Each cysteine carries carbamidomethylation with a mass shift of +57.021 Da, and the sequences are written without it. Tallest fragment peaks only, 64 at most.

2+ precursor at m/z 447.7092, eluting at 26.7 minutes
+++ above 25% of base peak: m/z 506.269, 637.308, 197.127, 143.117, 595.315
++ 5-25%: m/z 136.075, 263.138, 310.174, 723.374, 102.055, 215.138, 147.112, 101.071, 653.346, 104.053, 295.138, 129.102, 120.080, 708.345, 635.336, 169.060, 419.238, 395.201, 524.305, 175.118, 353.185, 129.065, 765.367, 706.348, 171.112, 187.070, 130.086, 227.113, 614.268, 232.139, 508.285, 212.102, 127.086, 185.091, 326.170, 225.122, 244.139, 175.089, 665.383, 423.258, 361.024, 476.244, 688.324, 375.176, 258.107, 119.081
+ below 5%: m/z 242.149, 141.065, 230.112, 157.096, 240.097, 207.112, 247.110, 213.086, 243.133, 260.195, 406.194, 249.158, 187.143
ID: EGAMSRPF
Chance of being right: 0.99
Could also be: nothing close
Elemental formula: C38H59N11O12S
Calculated mass: 893.4065 Da
Matched intensity: 36%
Bonds covered: 6 of 7
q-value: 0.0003
Protein: Proteasome subunit alpha type (LOC116305451, A0A6P8IZM9)
Residues: 130-137
Neutral mass: 893.404 Da
Termini: one end was not made by the enzyme
Peak labels:
102.055	a1
104.053	M immonium
120.080	F immonium
169.060	b2-H2O
187.070	b2
230.112	a3
240.097	b3-H2O
258.107	b3
263.138	y2
375.176	int(MSR)
419.238	y3
506.269	y4
614.268	b6-H2O
637.308	y5
708.345	y6
765.367	y7

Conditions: The sample was sourced from Actinia fragacea. Conditions of this sample: extract: SDT buffer protein extract, trypsin digest. Proteolysis was carried out with trypsin. Data were collected with HCD fragmentation on Q Exactive HF.